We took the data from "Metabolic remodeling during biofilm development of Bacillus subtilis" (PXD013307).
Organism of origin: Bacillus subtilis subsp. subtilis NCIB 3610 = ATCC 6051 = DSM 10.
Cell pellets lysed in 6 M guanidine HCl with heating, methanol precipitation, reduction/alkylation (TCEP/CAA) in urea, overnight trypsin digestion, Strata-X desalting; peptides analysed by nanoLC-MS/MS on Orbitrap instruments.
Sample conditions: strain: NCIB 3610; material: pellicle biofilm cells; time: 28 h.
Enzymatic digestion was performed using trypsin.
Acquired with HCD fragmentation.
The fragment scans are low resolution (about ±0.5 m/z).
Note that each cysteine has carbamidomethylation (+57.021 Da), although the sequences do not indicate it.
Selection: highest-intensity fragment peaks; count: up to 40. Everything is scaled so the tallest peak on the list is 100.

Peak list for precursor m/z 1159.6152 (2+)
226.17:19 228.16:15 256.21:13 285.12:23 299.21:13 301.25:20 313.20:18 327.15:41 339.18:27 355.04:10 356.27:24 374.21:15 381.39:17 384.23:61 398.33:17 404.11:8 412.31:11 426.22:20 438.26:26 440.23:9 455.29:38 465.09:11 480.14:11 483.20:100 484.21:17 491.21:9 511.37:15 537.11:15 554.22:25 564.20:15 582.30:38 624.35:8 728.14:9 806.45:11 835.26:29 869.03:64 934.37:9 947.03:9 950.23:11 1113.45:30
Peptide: VVAGVGVPQITAIYDCATEARK
Assignment confidence: good, 90%
Also possible: none close
Mods: only the fixed ones
Chemical formula: C101H168N28O32S
Error: +2.5 ppm
Explained intensity: 57%
Bond coverage: 7 of 21
From protein: Inosine-5'-monophosphate dehydrogenase (guaB, P21879)
Species: Bacillus subtilis
Measured neutral mass: 2317.216 Da
Order not shown by the fragments: V1-G4, P8-I13, Y14-D15, C16-E19, A20-K22
Fragment matches: 483.20 b6, 869.03 y15++, 327.15 b4, 455.29 a6, 582.30 b7, 1113.45 y9, 835.26 y7, 554.22 a7, 356.27 y3-H2O, 285.12 y2-H2O, 426.22 b5, 398.33 a5, 484.21 b6 isotope, 374.21 y3, 299.21 a4, 947.03 y17++